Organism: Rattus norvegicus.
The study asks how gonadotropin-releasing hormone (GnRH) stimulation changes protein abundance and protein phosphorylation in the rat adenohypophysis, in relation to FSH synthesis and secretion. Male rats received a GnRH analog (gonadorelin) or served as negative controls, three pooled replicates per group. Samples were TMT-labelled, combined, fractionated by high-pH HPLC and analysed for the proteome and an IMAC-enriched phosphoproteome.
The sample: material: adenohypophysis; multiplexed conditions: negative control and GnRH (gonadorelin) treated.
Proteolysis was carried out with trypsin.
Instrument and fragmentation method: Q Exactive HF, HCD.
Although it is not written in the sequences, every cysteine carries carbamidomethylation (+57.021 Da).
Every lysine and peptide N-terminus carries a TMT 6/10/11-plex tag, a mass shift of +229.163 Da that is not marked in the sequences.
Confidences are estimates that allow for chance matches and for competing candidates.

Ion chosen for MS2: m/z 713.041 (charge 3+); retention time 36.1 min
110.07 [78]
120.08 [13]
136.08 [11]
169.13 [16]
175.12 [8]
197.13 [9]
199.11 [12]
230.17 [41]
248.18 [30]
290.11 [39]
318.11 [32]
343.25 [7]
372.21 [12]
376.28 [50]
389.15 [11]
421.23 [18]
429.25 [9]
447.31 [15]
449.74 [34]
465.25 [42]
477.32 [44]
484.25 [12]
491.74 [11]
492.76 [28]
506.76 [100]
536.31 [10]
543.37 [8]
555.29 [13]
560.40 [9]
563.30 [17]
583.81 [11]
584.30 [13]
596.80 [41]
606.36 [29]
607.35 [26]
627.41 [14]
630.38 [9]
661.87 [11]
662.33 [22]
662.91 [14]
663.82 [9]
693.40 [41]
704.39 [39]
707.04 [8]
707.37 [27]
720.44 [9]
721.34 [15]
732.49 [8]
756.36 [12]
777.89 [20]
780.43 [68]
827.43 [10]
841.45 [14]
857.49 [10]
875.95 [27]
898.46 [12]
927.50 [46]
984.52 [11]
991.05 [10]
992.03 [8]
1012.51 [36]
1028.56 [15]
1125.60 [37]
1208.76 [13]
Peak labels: none made
Top candidate: no reliable match
Observed mass: 2136.101 Da